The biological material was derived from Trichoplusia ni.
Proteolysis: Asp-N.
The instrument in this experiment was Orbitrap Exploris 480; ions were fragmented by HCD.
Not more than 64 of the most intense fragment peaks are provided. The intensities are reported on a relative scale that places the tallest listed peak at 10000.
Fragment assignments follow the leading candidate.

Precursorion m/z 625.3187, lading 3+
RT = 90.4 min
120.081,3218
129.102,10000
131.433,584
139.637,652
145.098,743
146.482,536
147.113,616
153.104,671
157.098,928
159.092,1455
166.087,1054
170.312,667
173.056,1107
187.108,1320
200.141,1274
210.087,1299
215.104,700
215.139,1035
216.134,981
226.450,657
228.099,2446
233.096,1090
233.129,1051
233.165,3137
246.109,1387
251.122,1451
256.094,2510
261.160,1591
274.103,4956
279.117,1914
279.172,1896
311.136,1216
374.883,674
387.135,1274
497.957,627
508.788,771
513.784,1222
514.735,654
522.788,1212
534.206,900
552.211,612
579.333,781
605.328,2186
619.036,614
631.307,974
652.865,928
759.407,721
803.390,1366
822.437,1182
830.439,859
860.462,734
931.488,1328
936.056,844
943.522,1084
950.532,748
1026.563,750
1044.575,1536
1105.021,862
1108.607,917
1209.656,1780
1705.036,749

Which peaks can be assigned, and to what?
{"y1 +F": 166.087, "y2 +L": 279.172, "y7": 822.437, "y8 +K": 950.532, "y10 +AS": 1108.607, "y11 +T": 1209.656, "y11^2+": 605.328, "b2 +DG": 173.056, "b3 +T": 274.103, "b5 +MF": 552.211, "y2-18": 261.160, "y12-18^2+": 652.865, "b3-18": 256.094, "b4-18": 387.135, "b5-18": 534.206, "a3": 246.109, "imm(F)": 120.081}

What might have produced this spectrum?
1. DGTMFITASKDQTAKLF	very strong